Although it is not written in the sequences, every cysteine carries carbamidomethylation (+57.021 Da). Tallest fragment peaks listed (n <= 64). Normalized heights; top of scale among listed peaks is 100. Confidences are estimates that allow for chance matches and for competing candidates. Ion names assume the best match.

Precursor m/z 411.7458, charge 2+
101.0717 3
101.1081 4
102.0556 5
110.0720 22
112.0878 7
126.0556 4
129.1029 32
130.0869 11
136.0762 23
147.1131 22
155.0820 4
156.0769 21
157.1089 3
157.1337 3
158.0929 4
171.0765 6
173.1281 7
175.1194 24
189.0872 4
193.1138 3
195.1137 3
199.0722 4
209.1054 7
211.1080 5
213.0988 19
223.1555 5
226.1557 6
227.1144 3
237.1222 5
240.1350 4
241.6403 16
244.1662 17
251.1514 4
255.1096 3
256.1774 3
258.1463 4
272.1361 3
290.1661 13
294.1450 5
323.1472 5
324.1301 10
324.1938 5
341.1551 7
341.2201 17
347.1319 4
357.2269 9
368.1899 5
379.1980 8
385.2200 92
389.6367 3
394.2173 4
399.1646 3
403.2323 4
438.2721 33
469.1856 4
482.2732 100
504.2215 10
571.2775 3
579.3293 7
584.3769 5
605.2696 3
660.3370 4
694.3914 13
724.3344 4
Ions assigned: 147.1131 y1 +K; 244.1662 y2 +P; 341.2201 y3 +P; 438.2721 y4 +P; 256.1774 b2 +RV; 385.2200 b3 +E; 482.2732 b4 +P; 241.6403 b4²⁺; 579.3293 b5 +P; 290.1661 b5²⁺; 129.1029 y1-H2O; 130.0869 y1-NH3; 226.1557 y2-H2O; 324.1938 y3-NH3; 368.1899 b3-NH3; 357.2269 a3; 403.2323 precursor-NH3²⁺; 195.1137 int(PP); 101.1081 immonium K; 102.0556 immonium E; 112.0878 immonium R-NH3
Candidates:
* RVEPPPK, 99%
Modified residues: none; Monoisotopic mass: 821.4759 Da; Mass error: +1.3 ppm; Bond coverage: 5 of 6; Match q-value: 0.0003; Protein's organism: Homo sapiens; Precursor neutral mass: 821.477 Da; Order not fixed by the main ion series: R1-V2

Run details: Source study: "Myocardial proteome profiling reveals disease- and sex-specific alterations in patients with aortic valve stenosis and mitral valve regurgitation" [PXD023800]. The sample was sourced from Homo sapiens. Experimental condition: run type: pooled QC; method: Q Exactive HF-X, label-free data-dependent acquisition, unfractionated. Proteolytic enzyme: trypsin. Precursor fragmentation: HCD.